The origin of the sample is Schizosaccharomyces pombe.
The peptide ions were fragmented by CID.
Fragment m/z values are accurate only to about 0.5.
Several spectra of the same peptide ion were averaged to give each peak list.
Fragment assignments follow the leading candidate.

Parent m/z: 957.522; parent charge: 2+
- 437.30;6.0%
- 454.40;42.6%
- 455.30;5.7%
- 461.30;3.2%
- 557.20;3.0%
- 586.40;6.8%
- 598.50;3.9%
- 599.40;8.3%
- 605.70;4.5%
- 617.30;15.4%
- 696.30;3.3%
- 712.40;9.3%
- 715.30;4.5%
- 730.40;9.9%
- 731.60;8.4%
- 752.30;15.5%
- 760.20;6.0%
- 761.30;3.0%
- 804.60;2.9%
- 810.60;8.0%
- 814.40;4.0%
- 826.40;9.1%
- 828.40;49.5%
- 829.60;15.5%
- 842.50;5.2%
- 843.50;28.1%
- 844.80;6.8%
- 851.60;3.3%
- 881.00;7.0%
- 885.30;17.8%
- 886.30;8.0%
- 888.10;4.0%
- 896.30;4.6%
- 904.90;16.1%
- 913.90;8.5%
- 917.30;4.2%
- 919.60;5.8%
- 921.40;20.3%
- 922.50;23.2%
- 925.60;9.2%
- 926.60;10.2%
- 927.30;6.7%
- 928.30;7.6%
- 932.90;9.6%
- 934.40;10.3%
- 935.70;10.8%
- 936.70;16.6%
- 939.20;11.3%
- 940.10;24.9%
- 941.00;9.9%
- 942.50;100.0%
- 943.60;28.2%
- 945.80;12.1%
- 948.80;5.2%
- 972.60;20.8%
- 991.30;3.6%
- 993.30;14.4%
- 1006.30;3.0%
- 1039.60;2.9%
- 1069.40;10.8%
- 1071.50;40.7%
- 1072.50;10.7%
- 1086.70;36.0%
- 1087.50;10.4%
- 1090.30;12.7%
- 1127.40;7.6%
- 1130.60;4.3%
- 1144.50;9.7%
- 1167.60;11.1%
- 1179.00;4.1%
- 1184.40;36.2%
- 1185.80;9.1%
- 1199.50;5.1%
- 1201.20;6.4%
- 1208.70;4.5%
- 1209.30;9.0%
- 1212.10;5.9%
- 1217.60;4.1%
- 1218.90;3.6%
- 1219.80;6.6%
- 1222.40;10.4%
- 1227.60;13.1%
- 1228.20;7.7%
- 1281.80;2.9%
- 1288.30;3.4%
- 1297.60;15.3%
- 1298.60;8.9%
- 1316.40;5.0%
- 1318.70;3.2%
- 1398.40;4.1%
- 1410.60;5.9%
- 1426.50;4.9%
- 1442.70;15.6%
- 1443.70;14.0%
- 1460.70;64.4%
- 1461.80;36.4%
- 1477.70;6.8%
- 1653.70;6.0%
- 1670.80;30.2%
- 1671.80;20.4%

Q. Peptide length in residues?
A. A total of 16 residues.

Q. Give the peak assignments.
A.
454.40  y4
828.40  y7
942.50  y8
1071.50  y9
1184.40  y10
730.40  b6
843.50  b7
972.60  b8
1086.70  b9
1460.70  b12
1670.80  b14
437.30  y4-NH3
1167.60  y10-NH3
712.40  b6-H2O
826.40  b7-NH3
1442.70  b12-H2O
599.40  y5-H2O or b5-H2O
617.30  b5 or y5
1297.60  b11 or y11
455.30  y4 isotope
829.60  y7 isotope
943.60  y8 isotope
1072.50  y9 isotope
1087.50  b9 isotope
1461.80  b12 isotope
1671.80  b14 isotope

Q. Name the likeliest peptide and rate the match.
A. EFVQLLLENPNYPLPK
Match confidence: near certain, 99%
Not ruled out: nothing close